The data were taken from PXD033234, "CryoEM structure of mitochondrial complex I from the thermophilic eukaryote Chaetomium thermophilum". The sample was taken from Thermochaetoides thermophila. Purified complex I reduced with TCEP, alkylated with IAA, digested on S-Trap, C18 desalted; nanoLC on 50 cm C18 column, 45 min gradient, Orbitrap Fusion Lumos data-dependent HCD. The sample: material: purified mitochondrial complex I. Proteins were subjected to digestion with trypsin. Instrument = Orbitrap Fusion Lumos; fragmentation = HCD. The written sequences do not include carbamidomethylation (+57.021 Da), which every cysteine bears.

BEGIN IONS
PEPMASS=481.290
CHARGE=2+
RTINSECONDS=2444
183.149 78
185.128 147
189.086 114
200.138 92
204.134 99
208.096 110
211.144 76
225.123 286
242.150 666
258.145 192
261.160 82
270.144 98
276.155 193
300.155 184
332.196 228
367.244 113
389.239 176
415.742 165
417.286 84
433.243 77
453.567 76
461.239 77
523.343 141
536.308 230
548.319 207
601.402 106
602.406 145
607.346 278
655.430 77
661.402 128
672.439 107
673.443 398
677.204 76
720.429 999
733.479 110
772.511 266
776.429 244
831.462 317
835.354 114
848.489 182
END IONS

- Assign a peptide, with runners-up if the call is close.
  LQLAFIEK 0.99

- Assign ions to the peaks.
  internal LA at 185.13 | b2-NH3 at 225.12 | b2 at 242.15 | y2-H2O at 258.15 | internal FI at 261.16 | y2 at 276.16 | internal LAF at 332.20 | y3 at 389.24 | y7-H2O++ at 415.74 | internal AFIE at 461.24 | y4 at 536.31 | y5 at 607.35 | y6 at 720.43 | y7-NH3 at 831.46 | y7 at 848.49

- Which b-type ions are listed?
  b2.

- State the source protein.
  Actin interacting protein 3 C-terminal domain-containing protein (CTHT_0015710, G0S222, Chaetomium thermophilum), residues 551 to 558.

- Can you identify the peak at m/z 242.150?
  m/z: 242.150 | Ion: b2 | Description: the first 2 residues (LQ), charge 1+